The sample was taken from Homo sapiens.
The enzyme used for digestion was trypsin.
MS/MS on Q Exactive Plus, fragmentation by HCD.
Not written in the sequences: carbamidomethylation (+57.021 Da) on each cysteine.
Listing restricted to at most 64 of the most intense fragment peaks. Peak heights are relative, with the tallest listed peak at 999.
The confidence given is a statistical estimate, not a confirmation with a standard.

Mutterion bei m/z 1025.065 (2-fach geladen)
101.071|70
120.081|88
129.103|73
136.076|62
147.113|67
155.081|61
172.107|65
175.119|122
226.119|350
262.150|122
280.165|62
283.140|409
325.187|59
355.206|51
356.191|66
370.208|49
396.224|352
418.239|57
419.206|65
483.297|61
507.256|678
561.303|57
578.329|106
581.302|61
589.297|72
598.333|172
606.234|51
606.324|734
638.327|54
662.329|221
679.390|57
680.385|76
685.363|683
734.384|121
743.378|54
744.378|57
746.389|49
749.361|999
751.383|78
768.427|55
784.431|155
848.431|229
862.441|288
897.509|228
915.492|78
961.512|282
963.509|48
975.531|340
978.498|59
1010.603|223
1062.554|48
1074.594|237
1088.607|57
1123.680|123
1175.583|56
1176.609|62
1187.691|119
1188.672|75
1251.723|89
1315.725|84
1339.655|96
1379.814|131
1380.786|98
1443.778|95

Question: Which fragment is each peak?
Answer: 749.361 y7, 606.324 b6, 685.363 y7-64, 507.256 b5, 283.140 int(GPQ), 396.224 int(LGPQ), 226.119 int(PQ), 975.531 b9, 862.441 b8, 961.512 y9, 1074.594 y10, 848.431 y8, 897.509 y9-64, 1010.603 y10-64, 662.329 y6, 598.333 y6-64, 784.431 y8-64, 1123.680 y11-64, 262.150 y2, 175.119 y1, 734.384 b7, 1187.691 y11, 578.329 a6, 1315.725 y12, 589.297 b6-17, 101.071 Imm-Q, 356.191 int(QVQ), 581.302 int(PQVQQ), 155.081 int(GP), 325.187 int(PQV), 418.239 y4, 1088.607 b10, 370.208 int(QQI)

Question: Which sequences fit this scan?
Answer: [-17.0265]-QLGPQVQQIILVSPM[+15.9949]GVSR
Confidence: firm, 99%
Alternative assignments: nothing close

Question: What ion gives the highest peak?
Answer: The ion y7 accounts for m/z 749.361: the last 7 residues (SPMGVSR), charge 1+.

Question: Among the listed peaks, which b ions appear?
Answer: b5, b6, b7, b8, b9 and b10.